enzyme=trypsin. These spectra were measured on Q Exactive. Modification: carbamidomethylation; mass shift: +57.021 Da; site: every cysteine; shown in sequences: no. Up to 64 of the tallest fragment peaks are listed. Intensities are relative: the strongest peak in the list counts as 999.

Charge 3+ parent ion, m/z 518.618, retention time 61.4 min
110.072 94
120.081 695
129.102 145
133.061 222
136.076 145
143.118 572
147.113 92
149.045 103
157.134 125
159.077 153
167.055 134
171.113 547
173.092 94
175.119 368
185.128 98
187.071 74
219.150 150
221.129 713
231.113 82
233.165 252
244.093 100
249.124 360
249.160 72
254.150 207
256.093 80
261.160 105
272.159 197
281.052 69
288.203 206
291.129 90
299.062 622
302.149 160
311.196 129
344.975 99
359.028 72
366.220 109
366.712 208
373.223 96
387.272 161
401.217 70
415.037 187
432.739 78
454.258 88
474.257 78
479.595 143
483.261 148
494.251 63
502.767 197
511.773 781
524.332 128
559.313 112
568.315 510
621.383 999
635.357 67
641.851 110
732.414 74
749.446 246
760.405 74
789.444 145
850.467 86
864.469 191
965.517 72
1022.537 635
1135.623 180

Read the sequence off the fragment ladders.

For precursor m/z 518.618 and charge 3+: neutral mass 1552.832 Da.

y ladder from the C-terminus, baseline water + proton = 19.018:
y1 175.119: +156.101 = R
y2 288.203: +113.084 = L/I
y3 387.272: +99.069 = V
y4 524.332: +137.060 = H
y5 621.383: +97.051 = P
y6 749.446: +128.063 = Q
y7 864.469: +115.023 = D
y8 965.517: +101.048 = T
y9 1022.537: +57.020 = G
y10 1135.623: +113.086 = L/I
Difference between MH+ and the last y ion: 418.22 = a stretch that the mass alone does not identify

Here is the b series, read from the N-terminus and starting from a proton (1.007):
b2 171.113: +170.106 = a gap (could be A + V, or G + L/I, in either order)
b3 272.159: +101.046 = T

Joining the ladders at b 272.159 and y 1135.623: 147.06 = F

What the steps support is {170.106}TFLGTDQPHVLR; they leave the rest open. Each L may be isoleucine.

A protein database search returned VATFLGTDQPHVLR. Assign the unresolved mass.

170.106 = VA (calculated 170.106)
Total: 1552.836 Da calculated, 1552.832 Da from the precursor.

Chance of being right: 0.99
Labelled peaks: immonium H = 110.072 | immonium F = 120.081 | a2 = 143.118 | int(GT) = 159.077 | b2 = 171.113 | int(AT) = 173.092 | y1 = 175.119 | int(TF-CO) = 221.129 | int(TF-H2O) = 231.113 | int(FL-CO) = 233.165 | int(DQ) = 244.093 | int(TF) = 249.124 | b3-H2O = 254.150 | int(FL) = 261.160 | b3 = 272.159 | y2 = 288.203 | y5^2 = 311.196 | y6-NH3^2 = 366.712 | y3 = 387.272 | b4-H2O = 401.217 | y7^2 = 432.739 | y8-H2O^2 = 474.257 | y8^2 = 483.261 | y9-H2O^2 = 502.767 | y9^2 = 511.773 | y4 = 524.332 | y10-H2O^2 = 559.313 | y10^2 = 568.315 | y5 = 621.383 | y11^2 = 641.851 | y6-NH3 = 732.414 | y6 = 749.446 | y7 = 864.469 | y8 = 965.517 | y9 = 1022.537 | y10 = 1135.623